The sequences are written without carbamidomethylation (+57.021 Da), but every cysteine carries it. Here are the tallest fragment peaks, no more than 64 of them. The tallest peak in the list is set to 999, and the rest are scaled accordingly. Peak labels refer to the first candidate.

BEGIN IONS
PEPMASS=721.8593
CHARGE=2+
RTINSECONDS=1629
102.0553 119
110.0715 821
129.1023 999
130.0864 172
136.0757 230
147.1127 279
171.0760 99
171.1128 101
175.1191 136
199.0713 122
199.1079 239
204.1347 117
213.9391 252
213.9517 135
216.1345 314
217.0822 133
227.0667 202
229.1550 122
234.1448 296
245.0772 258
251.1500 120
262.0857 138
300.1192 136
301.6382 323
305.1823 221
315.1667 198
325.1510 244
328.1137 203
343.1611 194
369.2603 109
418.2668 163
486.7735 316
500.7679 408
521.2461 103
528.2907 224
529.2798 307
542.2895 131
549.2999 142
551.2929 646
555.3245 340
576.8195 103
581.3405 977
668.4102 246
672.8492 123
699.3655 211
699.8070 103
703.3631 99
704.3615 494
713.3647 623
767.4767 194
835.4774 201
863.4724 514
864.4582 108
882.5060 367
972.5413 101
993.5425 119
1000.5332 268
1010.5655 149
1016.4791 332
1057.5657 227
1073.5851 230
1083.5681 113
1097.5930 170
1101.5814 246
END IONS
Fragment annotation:
- y(1), 147.1127
- y(2), 234.1448
- y(3), 305.1823
- y(4), 418.2668
- y(5), 555.3245
- y(6), 668.4102
- y(7), 767.4767
- y(8), 882.5060
- y(9), 1010.5655
- y(10), 1097.5930
- y(10)^2+, 549.2999
- b(2), 245.0772
- y(1)-18, 129.1023
- y(1)-17, 130.0864
- y(2)-18, 216.1345
- y(9)-17, 993.5425
- b(2)-18, 227.0667
- b(3)-18, 328.1137
- a(1), 102.0553
- a(2), 217.0822
- internal-QDV, 343.1611
- imm H, 110.0715
Interpretation: EDTSQDVLHLASK
ID confidence: secure
Modified residues: none
Theoretical neutral mass: 1441.7049 Da
Precursor error: -0.6 ppm
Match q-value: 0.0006
Measured neutral mass: 1441.704 Da
Stretches of unproven order: E1-D2

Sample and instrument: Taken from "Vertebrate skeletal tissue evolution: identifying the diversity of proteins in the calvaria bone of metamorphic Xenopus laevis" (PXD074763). The origin of the sample is Xenopus laevis. Stage NF60 calvaria cleaned with collagenase/trypsin and dried, chondroitinase-treated, then extracted sequentially with 4 M guanidine (E1) and 0.5 M EDTA (E2). SP3 cleanup and trypsin digestion, reversed-phase nanoLC on UltiMate 3000 with Q Exactive HF-X, HCD. Experimental condition: material: calvaria bone (frontoparietal); time: stage NF60 (metamorphic tadpole). The protease here was trypsin. The mass spectrometer used was Q Exactive HF-X, with HCD as the fragmentation method.